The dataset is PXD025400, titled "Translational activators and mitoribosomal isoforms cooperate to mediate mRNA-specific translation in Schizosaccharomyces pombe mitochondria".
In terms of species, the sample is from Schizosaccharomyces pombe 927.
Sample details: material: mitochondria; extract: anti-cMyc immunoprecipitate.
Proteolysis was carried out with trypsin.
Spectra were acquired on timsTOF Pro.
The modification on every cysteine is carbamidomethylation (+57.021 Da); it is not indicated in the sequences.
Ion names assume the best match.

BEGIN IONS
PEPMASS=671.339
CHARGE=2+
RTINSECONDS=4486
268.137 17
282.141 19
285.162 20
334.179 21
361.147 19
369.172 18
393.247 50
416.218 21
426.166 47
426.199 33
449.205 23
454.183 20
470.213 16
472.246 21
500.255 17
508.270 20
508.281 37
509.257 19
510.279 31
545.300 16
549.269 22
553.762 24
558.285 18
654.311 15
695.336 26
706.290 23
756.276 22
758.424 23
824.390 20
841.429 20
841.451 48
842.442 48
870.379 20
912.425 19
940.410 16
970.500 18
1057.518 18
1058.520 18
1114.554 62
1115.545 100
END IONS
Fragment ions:
  393.247 y3
  508.281 y4
  841.451 y7
  970.500 y8
  1057.518 y9
  1114.554 y10
  285.162 b3
  549.269 y10-NH3++
  654.311 b7-NH3
  334.179 internal-GIY
  426.166 internal-YDF
  449.205 internal-GIYD
  1058.520 y9 isotope
ID: NLGSEGIYDFVK [firm]
Formula: C61H92N14O20
Calculated mass: 1340.6612 Da
Explained intensity: 38%
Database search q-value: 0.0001
Species: Schizosaccharomyces pombe
Order not fixed by the main ion series: N1-L2, G6-Y8, F10-K12